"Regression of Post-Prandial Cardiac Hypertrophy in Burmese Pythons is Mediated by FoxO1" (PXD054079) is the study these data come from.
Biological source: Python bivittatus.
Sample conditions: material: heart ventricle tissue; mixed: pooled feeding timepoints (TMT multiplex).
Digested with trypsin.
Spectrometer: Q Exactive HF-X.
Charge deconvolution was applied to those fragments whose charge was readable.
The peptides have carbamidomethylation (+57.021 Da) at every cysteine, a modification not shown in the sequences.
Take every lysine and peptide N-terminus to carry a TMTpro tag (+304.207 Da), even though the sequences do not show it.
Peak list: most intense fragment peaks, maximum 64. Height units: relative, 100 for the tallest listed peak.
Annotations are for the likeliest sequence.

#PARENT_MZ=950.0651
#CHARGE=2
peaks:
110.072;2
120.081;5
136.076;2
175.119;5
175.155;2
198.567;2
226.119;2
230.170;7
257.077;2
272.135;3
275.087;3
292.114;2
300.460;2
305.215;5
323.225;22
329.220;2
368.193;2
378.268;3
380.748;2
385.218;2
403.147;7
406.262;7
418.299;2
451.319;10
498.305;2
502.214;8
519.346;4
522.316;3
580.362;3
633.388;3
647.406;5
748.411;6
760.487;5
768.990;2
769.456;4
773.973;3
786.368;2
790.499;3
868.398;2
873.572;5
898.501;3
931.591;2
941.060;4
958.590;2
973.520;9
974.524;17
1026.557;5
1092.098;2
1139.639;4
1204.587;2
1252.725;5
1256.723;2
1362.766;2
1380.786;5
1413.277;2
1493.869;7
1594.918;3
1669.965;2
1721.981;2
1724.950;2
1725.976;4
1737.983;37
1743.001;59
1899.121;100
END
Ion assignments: y1 at 175.119, y2 at 272.135, y3 at 385.218, y4 at 498.305, y7 at 769.456, y8 at 898.501, y9 at 1026.557, y10 at 1139.639, y11 at 1252.725, y12 at 1380.786, y13 at 1493.869, b1 at 406.262, b2 at 519.346, b3 at 647.406, b4 at 760.487, b5 at 873.572, y3-NH3 at 368.193, y12-H2O at 1362.766, a1 at 378.268, precursor-H2O++ at 941.060, precursor at 1899.121, tag ion at 305.215
Sequence: TLQLIQESLAIID(-18.01)R - probable
Modifications: dehydration on D13; Chemical formula: C79[13C]7H148N20[15N]2O25; Calculated mass: 1898.1162 Da; Bond coverage: 11 of 13; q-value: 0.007; Source protein: Dystrophin-like (LOC103062955, A0A9F5MVI1); Location: 1256-1269; Measured neutral mass: 1898.116 Da; Order taken from the database: S8-A10